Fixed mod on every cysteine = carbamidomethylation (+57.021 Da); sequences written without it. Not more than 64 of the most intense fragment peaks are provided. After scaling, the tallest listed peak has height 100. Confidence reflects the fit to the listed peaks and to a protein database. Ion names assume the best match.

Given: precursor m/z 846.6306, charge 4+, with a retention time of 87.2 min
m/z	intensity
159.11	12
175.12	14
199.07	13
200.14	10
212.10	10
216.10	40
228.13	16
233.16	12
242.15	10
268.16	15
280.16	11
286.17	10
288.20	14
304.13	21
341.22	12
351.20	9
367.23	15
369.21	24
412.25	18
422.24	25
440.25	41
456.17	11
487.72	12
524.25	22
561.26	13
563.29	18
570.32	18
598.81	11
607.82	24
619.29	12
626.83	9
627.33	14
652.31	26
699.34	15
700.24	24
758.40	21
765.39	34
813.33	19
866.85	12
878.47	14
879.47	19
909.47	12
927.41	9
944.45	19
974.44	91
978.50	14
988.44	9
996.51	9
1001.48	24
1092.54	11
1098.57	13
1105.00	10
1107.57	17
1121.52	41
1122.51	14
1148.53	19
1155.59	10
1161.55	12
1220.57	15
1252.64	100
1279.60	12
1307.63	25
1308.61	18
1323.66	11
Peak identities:
233.16 a2
619.29 y6
927.41 y9-NH3
944.45 y9
1001.48 y10
1148.53 y11
1279.60 y12
1308.61 b12-H2O
Best hit: LFPAGLDQTDMHGDSEYNIMFGPDICGPGTK (prob. 60%) or another sequence or form (prob. 40%)
Neutral mass: 3382.493 Da

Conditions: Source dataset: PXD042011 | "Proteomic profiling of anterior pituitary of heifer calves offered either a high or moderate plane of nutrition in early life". This sample is of Bos taurus origin. Recorded for this sample: material: anterior pituitary; time: 21 weeks of age. Protease: trypsin. Acquisition details: instrument Q Exactive HF, fragmentation HCD.